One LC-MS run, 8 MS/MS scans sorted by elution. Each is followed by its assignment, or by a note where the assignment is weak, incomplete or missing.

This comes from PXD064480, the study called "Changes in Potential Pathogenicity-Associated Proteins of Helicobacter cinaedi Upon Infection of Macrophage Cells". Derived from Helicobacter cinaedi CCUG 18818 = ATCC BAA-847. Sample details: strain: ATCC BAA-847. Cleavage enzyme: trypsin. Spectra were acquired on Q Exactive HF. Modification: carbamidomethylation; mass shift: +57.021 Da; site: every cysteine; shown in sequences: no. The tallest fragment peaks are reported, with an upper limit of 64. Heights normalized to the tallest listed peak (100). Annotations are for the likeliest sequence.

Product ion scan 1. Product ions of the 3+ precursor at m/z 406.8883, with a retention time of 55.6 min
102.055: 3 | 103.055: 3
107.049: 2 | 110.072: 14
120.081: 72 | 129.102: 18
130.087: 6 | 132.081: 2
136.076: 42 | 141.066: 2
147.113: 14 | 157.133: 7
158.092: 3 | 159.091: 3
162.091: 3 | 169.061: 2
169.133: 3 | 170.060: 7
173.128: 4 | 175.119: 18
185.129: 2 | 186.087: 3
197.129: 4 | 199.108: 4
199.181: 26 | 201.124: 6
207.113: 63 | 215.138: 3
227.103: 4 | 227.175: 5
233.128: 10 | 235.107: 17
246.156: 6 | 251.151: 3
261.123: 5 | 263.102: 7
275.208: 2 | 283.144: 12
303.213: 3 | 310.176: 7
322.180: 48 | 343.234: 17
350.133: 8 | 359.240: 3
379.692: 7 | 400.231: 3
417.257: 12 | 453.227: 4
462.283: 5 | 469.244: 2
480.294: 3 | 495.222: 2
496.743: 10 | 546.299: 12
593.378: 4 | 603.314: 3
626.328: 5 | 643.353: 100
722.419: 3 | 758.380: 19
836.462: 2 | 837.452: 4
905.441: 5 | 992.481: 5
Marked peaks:
imm(E): 102.055
imm(F): 120.081
y1-NH3: 158.092
int(LS-CO): 173.128
y1: 175.119
int(PE-CO): 199.108
a2: 199.181
int(LS): 201.124
int(SF-CO): 207.113
int(PE): 227.103
b2: 227.175
int(SF): 235.107
int(FD): 263.102
y2: 303.213
y5^2+: 322.180
int(SFD): 350.133
y6^2+: 379.692
y3-NH3: 400.231
y3: 417.257
y7^2+: 453.227
int(PENK): 469.244
y8^2+: 496.743
y4: 546.299
y5-NH3: 626.328
y5: 643.353
y6: 758.380
y7: 905.441
y8: 992.481
Candidate peptides:
* ILSFDPENKR (confident, 99%)

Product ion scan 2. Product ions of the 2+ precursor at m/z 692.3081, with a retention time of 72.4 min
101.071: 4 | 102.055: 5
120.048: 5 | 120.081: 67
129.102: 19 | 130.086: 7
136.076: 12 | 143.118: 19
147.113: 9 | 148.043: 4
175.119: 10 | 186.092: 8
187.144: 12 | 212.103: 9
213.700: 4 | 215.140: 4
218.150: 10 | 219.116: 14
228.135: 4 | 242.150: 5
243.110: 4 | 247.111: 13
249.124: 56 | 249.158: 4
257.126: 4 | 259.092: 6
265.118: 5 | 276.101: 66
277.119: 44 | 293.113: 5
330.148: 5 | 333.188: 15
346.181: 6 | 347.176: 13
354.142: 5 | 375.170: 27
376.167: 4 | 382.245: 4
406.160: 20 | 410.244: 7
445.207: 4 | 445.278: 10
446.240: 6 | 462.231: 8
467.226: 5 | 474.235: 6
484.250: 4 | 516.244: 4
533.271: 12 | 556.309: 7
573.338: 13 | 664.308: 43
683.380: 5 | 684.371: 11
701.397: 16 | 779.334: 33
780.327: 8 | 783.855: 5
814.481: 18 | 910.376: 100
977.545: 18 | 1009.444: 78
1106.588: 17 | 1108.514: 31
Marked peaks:
a2: 101.071
imm(E): 102.055
y1: 175.119
b3-CH4SO: 212.103
int(M[Oxidation]V-CO): 219.116
int(M[Oxidation]V): 247.111
b3: 276.101
y3: 333.188
int(M[Oxidation]VV): 346.181
a4: 347.176
b4: 375.170
y4-NH3: 445.207
a5: 446.240
y4: 462.231
b5: 474.235
y5-NH3: 516.244
y5: 533.271
y6: 664.308
y7: 779.334
y8: 910.376
y9: 1009.444
y10: 1108.514
Candidate peptides:
* GAM[Oxidation]VVMDMAESAR (confident, 99%)
Looks chimeric with: FEEYLQQNIAK, charge 2, m/z 691.85; its peaks: y1 147.113, y2 218.150, b2 277.119, b3 406.160, y4 445.278, y5 573.338, y6 701.397, y7 814.481, y8 977.545, y9 1106.588

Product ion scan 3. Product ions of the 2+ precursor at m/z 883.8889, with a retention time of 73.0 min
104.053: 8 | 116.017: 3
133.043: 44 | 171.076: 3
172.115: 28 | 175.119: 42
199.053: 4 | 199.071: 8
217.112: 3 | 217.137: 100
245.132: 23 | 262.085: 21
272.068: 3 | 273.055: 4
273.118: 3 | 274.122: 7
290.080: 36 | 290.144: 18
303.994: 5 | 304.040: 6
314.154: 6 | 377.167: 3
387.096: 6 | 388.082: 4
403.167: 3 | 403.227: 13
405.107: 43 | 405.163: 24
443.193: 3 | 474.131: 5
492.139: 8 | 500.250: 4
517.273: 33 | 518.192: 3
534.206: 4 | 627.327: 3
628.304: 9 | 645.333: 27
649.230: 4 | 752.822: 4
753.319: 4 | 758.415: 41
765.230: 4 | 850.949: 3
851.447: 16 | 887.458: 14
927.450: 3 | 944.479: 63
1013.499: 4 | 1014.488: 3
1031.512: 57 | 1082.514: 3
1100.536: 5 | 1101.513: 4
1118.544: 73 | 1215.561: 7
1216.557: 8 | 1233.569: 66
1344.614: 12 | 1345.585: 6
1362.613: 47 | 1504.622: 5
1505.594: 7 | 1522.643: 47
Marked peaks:
imm(M): 104.053
imm(C(cam)): 133.043
y1: 175.119
a2: 217.137
b2: 245.132
int(CE-CO): 262.085
int(CE-H2O): 272.068
y2-NH3: 273.118
int(IC): 274.122
int(CE): 290.080
y2: 290.144
a3: 377.167
int(CED-H2O): 387.096
int(ICE): 403.167
y3: 403.227
int(CED): 405.107
b3: 405.163
int(CEDS): 492.139
y4-NH3: 500.250
y4: 517.273
int(ICED): 518.192
b4: 534.206
y5-H2O: 627.327
y5-NH3: 628.304
y5: 645.333
b5: 649.230
y13-H2O^2+: 752.822
y13-NH3^2+: 753.319
y6: 758.415
y7: 887.458
y8-NH3: 927.450
y8: 944.479
y9-H2O: 1013.499
y9-NH3: 1014.488
y9: 1031.512
y10-H2O: 1100.536
y10-NH3: 1101.513
y10: 1118.544
y11-H2O: 1215.561
y11-H2O 13C: 1216.557
y11: 1233.569
y12-H2O: 1344.614
y12-NH3: 1345.585
y12: 1362.613
y13-H2O: 1504.622
y13: 1522.643
Candidate peptides:
* MICEDSSGELQNLDR (confident, 99%)

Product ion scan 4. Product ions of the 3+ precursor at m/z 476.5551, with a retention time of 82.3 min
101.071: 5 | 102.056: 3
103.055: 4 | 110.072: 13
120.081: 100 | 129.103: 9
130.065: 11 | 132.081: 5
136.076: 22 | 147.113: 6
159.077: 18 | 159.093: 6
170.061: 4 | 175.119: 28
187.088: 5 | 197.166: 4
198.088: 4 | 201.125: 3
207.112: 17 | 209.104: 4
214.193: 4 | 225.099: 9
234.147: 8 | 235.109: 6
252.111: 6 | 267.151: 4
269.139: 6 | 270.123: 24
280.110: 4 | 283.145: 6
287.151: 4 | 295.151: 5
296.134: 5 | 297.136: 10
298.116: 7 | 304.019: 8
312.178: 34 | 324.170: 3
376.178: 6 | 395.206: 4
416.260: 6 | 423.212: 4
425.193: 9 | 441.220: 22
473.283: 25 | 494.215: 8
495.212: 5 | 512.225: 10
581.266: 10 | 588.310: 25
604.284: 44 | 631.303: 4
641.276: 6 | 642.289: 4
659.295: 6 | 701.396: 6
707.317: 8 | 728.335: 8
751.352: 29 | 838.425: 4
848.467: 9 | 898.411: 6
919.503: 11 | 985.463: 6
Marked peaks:
a1: 101.071
imm(E): 102.056
imm(H): 110.072
imm(F): 120.081
imm(Y): 136.076
imm(W): 159.093
y1: 175.119
int(SF-CO): 207.112
int(SF): 235.109
a2: 287.151
y2-NH3: 295.151
b2-H2O: 297.136
b2-NH3: 298.116
y2: 312.178
y5^2+: 376.178
y3-H2O: 423.212
b3-H2O: 425.193
y3: 441.220
b4-H2O: 512.225
y4: 604.284
b5-H2O: 659.295
y5: 751.352
Candidate peptides:
* QWQSFFYEHR (confident, 99%)

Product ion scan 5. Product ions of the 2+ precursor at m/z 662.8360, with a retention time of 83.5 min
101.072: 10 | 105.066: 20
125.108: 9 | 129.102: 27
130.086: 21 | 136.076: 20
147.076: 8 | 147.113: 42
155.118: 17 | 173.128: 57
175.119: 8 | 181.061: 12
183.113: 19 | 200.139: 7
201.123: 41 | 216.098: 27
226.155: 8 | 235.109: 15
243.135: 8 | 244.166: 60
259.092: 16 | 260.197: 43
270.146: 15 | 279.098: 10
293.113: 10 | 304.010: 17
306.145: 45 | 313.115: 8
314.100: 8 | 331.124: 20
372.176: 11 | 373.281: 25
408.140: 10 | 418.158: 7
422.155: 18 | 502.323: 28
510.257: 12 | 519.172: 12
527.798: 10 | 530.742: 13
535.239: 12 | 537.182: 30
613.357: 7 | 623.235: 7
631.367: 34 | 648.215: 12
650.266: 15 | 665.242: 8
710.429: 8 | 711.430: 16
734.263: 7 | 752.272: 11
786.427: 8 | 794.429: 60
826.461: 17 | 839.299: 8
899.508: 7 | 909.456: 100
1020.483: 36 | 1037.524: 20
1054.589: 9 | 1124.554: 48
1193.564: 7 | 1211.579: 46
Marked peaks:
imm(Q): 101.072
y1-H2O: 129.102
y1-NH3: 130.086
imm(Y): 136.076
y1: 147.113
a2: 173.128
b2-H2O: 183.113
b2: 201.123
int(SQ): 216.098
int(EI): 243.135
int(EE): 259.092
y2: 260.197
b3-H2O: 270.146
int(DY): 279.098
int(YE): 293.113
int(SQD-H2O): 313.115
int(SQD): 331.124
int(EEI): 372.176
y3: 373.281
int(DYE): 408.140
int(SSQD): 418.158
int(YEE): 422.155
y4: 502.323
y8-H2O^2+: 510.257
int(YEEI): 535.239
int(DYEE): 537.182
y5-H2O: 613.357
y5: 631.367
y6: 794.429
y7: 909.456
y8-NH3: 1020.483
y8: 1037.524
y9: 1124.554
y10-H2O: 1193.564
y10: 1211.579
Candidate peptides:
* LSSQDYEEILK (confident, 99%)

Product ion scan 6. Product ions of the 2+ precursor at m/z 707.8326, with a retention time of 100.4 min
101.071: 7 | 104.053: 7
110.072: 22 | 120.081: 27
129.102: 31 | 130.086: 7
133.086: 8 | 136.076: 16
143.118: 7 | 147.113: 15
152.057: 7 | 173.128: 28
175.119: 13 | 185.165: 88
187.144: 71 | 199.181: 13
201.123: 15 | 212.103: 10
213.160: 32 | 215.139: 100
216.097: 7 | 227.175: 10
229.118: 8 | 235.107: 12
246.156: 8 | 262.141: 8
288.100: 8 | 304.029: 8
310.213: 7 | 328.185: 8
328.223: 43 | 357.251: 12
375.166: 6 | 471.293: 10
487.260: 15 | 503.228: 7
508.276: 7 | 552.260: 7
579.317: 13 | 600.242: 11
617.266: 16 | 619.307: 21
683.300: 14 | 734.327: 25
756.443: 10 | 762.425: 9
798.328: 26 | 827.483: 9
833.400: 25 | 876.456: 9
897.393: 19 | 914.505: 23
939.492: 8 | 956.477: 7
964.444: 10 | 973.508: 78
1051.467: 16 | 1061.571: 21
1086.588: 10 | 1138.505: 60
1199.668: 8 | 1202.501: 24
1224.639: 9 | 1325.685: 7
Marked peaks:
imm(M): 104.053
y1: 175.119
a2: 185.165
b2: 213.160
y4: 552.260
y5-CH4SO: 619.307
y5: 683.300
y6-CH4SO: 734.327
y6: 798.328
y7-CH4SO: 833.400
y7: 897.393
y8-CH4SO: 964.444
y9-CH4SO: 1051.467
y10-CH4SO: 1138.505
y10: 1202.501
Candidate peptides:
* VISSMVDMVM[Oxidation]MR (tentative, 50%)
* VISSMVDMVMM[Oxidation]R (tentative, 45%)
The doubt is over which residue is modified.

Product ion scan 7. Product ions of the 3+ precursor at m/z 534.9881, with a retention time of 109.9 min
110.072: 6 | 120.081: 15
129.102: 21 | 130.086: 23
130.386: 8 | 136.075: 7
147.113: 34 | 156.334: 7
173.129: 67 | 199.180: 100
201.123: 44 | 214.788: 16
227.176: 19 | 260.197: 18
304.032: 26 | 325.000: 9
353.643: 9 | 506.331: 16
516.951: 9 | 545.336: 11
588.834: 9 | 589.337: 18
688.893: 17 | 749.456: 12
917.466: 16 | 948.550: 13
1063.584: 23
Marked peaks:
imm(F): 120.081
y1-H2O: 129.102
y1-NH3: 130.086
y1: 147.113
int(IS-CO): 173.129
a2: 199.180
int(IS): 201.123
b2: 227.176
y2: 260.197
y4: 506.331
y10^2+: 588.834
y12^2+: 688.893
y6: 749.456
y8: 948.550
y9: 1063.584
Candidate peptides:
* LISLIDAQKDFVIK (confident, 99%)

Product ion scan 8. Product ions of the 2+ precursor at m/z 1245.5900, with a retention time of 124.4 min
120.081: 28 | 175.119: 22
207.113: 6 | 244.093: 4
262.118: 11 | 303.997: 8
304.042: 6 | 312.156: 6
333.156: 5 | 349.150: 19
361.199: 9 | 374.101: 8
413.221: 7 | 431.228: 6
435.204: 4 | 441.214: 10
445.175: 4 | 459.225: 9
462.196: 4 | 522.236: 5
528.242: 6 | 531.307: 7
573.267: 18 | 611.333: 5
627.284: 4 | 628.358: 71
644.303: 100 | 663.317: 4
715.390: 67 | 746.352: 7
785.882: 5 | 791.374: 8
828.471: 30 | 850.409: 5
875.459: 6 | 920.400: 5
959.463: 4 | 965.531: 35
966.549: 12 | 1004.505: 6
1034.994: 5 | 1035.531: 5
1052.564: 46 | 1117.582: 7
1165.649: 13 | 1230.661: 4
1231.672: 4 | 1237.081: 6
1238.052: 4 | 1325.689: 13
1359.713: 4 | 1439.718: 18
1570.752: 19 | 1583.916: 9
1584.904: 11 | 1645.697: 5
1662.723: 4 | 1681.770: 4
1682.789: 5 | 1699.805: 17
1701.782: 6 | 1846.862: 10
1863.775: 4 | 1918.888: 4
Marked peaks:
imm(F): 120.081
y1: 175.119
b2-H2O: 207.113
int(FN): 262.118
b3: 312.156
int(FNA): 333.156
int(SFN): 349.150
y2: 361.199
a4: 431.228
b4-H2O: 441.214
b4: 459.225
int(NAFE): 462.196
y4: 531.307
b5: 573.267
y5-NH3: 611.333
b6-NH3: 627.284
y5: 628.358
b6: 644.303
y6: 715.390
y13^2+: 785.882
b7: 791.374
y7: 828.471
y14^2+: 850.409
y16^2+: 959.463
y8: 965.531
y9-NH3: 1035.531
y9: 1052.564
y10: 1165.649
precursor-NH3^2+: 1237.081
y11: 1325.689
y12: 1439.718
y13: 1570.752
b14-NH3: 1645.697
b14: 1662.723
y14-NH3: 1682.789
y14: 1699.805
y15: 1846.862
Candidate peptides:
* [Gln->pyro-Glu]-QISFNAFEMNCISHLSPGLWR (confident, 99%)